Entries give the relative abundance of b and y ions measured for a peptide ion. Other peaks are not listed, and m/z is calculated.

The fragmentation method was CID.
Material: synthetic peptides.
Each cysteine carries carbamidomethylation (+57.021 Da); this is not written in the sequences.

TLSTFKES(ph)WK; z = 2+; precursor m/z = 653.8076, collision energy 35
> 215.139 13 b2
> 302.171 5 b3
> 333.192 18 y2
> 379.168 2 y5²⁺
> 403.219 2 b4
> 404.216 2 b7²⁺
> 452.702 3 y6²⁺
> 487.715 4 b8²⁺
> 500.190 11 y3
> 503.226 5 y7²⁺
> 546.742 100 y8²⁺
> 550.287 18 b5
> 580.755 6 b9²⁺
> 603.284 15 y9²⁺
> 629.233 17 y4
> 678.382 6 b6
> 757.328 13 y5
> 807.425 14 b7
> 904.396 18 y6
> 974.423 3 b8
> 1005.444 14 y7
> 1092.476 35 y8
> 1160.502 3 b9

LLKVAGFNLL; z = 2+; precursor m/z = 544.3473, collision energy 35
> 227.175 20 b2
> 245.186 28 y2
> 355.270 12 b3
> 359.229 33 y3
> 422.258 23 b8²⁺
> 431.263 5 y8²⁺
> 454.339 26 b4
> 478.800 100 b9²⁺
> 487.805 13 y9²⁺
> 506.297 15 y4
> 525.376 94 b5
> 563.319 33 y5
> 582.397 21 b6
> 634.356 23 y6
> 729.466 71 b7
> 733.424 33 y7
> 843.509 69 b8
> 861.519 78 y8
> 956.593 20 b9
> 974.603 5 y9

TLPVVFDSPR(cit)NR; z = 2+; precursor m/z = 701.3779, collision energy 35
> 411.260 1 b4
> 510.329 4 b5
> 543.300 6 y4
> 594.312 100 y10²⁺
> 630.332 7 y5
> 657.397 3 b6
> 745.359 7 y6
> 772.424 3 b7
> 859.456 3 b8
> 892.427 14 y7
> 991.496 7 y8
> 1187.617 3 y10

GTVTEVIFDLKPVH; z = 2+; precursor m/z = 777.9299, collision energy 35
> 255.145 2 y2
> 352.198 55 y3
> 359.193 3 b4
> 480.293 33 y4
> 484.782 3 y8²⁺
> 488.235 7 b5
> 534.316 4 y9²⁺
> 587.304 16 b6
> 593.377 53 y5
> 598.837 7 y10²⁺
> 649.361 32 y11²⁺
> 650.861 2 b12²⁺
> 698.895 11 y12²⁺
> 700.388 26 b7
> 708.404 50 y6
> 749.419 8 y13²⁺
> 847.456 10 b8
> 855.472 100 y7
> 962.483 25 b9
> 968.556 96 y8
> 1067.625 44 y9
> 1075.567 33 b10
> 1196.667 13 y10
> 1203.662 9 b11
> 1297.715 9 y11
> 1300.715 1 b12
> 1399.783 28 b13

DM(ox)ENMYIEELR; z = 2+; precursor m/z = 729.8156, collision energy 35
> 263.070 5 b2
> 288.203 19 y2
> 330.190 2 y5²⁺
> 392.112 7 b3
> 411.721 1 y6²⁺
> 417.246 29 y3
> 477.242 2 y7²⁺
> 506.155 11 b4
> 534.263 4 y8²⁺
> 546.288 100 y4
> 598.784 61 y9²⁺
> 637.196 45 b5
> 659.372 66 y5
> 672.302 11 y10²⁺
> 800.259 20 b6
> 822.436 74 y6
> 913.343 32 b7
> 953.476 20 y7
> 1042.386 15 b8
> 1067.519 22 y8
> 1171.428 10 b9
> 1196.562 25 y9
> 1284.512 15 b10

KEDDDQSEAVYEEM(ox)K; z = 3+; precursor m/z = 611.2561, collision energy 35
> 244.603 1 b4²⁺
> 258.145 1 b2
> 294.148 4 y2
> 358.152 15 y5²⁺
> 366.146 1 b6²⁺
> 373.172 2 b3
> 407.686 10 y6²⁺
> 409.662 1 b7²⁺
> 423.191 12 y3
> 443.205 13 y7²⁺
> 474.183 14 b8²⁺
> 488.199 2 b4
> 507.726 3 y8²⁺
> 509.702 53 b9²⁺
> 551.242 8 y9²⁺
> 552.233 33 y4
> 559.236 100 b10²⁺
> 603.226 13 b5
> 640.768 28 b11²⁺
> 705.289 18 b12²⁺
> 715.297 97 y5
> 730.298 2 y12²⁺
> 731.284 5 b6
> 769.810 7 b13²⁺
> 787.812 2 y13²⁺
> 814.365 27 y6
> 818.316 4 b7
> 843.328 20 b14²⁺
> 852.333 4 y14²⁺
> 885.402 13 y7
> 947.359 11 b8
> 1018.396 22 b9
> 1101.477 1 y9
> 1117.464 11 b10

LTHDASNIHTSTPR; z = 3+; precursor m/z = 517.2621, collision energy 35
> 175.119 4 y1
> 187.113 8 y3²⁺
> 215.139 8 b2
> 272.172 8 y2
> 349.683 29 y6²⁺
> 352.198 17 b3
> 370.172 4 b7²⁺
> 373.219 12 y3
> 426.714 4 b8²⁺
> 460.251 29 y4
> 463.246 4 y8²⁺
> 467.225 17 b4
> 495.244 67 b9²⁺
> 506.762 25 y9²⁺
> 538.262 8 b5
> 542.281 33 y10²⁺
> 545.767 17 b10²⁺
> 561.299 71 y5
> 589.283 4 b11²⁺
> 599.794 100 y11²⁺
> 639.807 29 b12²⁺
> 668.324 96 y12²⁺
> 688.334 8 b13²⁺
> 698.358 17 y6
> 718.847 33 y13²⁺
> 739.337 17 b7
> 852.421 21 b8

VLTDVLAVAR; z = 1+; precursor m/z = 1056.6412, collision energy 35
> 416.262 1 y4
> 429.234 3 b4
> 528.303 2 b5
> 529.346 3 y5
> 628.414 100 y6
> 641.387 3 b6
> 712.424 10 b7
> 743.441 6 y7
> 811.492 3 b8
> 844.489 2 y8
> 882.529 2 b9
> 957.573 2 y9

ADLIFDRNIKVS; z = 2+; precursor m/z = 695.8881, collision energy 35
> 300.155 5 b3
> 333.213 3 y3
> 413.239 4 b4
> 489.772 2 y8²⁺
> 529.785 3 b9²⁺
> 546.314 3 y9²⁺
> 560.308 2 b5
> 593.833 9 b10²⁺
> 602.856 36 y10²⁺
> 643.367 100 b11²⁺
> 660.370 10 y11²⁺
> 675.335 4 b6
> 716.441 10 y6
> 831.436 5 b7
> 945.479 5 b8
> 978.537 11 y8
> 1058.563 39 b9
> 1091.621 2 y9
> 1186.658 7 b10